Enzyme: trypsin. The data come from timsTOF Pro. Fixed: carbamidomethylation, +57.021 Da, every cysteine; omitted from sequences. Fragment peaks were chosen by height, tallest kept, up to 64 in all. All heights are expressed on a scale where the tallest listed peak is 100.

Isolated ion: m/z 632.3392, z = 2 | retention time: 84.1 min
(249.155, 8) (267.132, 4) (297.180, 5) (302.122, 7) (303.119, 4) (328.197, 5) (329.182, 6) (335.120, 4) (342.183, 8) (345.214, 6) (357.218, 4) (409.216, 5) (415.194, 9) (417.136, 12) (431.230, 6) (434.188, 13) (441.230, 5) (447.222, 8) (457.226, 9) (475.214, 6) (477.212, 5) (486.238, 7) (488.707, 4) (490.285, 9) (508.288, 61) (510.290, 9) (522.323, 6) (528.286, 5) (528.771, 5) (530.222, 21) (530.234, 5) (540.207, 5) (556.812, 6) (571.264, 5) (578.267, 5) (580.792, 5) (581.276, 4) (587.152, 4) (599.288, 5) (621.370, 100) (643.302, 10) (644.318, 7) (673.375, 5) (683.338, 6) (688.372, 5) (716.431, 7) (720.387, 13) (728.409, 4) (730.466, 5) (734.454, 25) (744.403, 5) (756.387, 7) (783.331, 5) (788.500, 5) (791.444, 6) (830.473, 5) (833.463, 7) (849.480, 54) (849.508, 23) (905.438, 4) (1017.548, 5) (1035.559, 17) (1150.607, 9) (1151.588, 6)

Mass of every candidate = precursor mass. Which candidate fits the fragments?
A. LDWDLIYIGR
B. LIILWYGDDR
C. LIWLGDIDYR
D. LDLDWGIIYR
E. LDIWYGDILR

The answer is A, LDWDLIYIGR.

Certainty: very high
What each peak is: 328.197 (y3-NH3); 415.194 (b3); 417.136 (int. DWD); 508.288 (y4); 530.222 (b4); 621.370 (y5); 643.302 (b5); 734.454 (y6); 756.387 (b6); 849.480 (y7); 1017.548 (y8-H2O); 1035.559 (y8)